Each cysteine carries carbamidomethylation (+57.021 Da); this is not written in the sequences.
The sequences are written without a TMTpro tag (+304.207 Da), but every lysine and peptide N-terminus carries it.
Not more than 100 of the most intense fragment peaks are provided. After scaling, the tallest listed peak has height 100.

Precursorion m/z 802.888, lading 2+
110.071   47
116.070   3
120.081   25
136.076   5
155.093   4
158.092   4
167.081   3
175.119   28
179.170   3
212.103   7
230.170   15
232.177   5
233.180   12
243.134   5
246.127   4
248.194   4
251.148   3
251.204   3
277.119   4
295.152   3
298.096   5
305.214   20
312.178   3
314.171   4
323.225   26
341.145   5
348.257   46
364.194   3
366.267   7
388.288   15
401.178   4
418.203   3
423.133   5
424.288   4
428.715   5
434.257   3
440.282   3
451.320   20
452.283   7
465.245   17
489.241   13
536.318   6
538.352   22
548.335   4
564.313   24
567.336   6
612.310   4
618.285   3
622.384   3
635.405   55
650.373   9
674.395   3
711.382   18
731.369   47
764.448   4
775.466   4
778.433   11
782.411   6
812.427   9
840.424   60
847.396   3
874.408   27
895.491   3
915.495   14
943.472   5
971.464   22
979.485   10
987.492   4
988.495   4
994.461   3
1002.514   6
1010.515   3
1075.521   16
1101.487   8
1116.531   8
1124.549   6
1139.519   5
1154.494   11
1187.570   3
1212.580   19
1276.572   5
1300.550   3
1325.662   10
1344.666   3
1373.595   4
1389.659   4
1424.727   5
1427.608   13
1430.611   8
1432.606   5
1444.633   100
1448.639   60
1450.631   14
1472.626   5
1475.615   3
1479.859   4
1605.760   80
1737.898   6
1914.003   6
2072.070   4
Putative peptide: FCFDIEANER (0.99)
Elemental formula: C64[13C]7H106N16[15N]2O22S | Monoisotopic mass: 1603.7625 Da | Share of listed intensity explained: 17% | Backbone bonds with an ion: 7 of 9 | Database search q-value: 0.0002 | Protein: Oligophrenin-1 (Ophn1, P0CAX5) | Taxon: Rattus norvegicus | Observed mass: 1603.761 Da | Residues whose order the peaks leave open: F3-D4, N8-E9
Fragment matches: {"y6+": 731.369, "y1+": 175.119, "b4+": 874.408, "imm(F)": 120.081, "cleaved tag": 305.214, "y4+": 489.241, "b6+": 1116.531, "b1+": 452.283, "b5+ 13C": 988.495, "y3-NH3+": 401.178, "b2+": 612.310, "a1+": 424.288, "y1-NH3+": 158.092, "b5+": 987.492, "y5+": 618.285, "y3+": 418.203, "b7+": 1187.570}

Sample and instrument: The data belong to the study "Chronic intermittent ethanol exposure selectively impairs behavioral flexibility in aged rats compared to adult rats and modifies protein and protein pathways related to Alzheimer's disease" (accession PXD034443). The sample was prepared from Rattus norvegicus. Sample conditions: material: hippocampus; time: aged (70 weeks old at start); tmt mix: ethanol gavage and water gavage rats; fraction: 24. Cleaved with trypsin. Acquisition instrument: Q Exactive HF.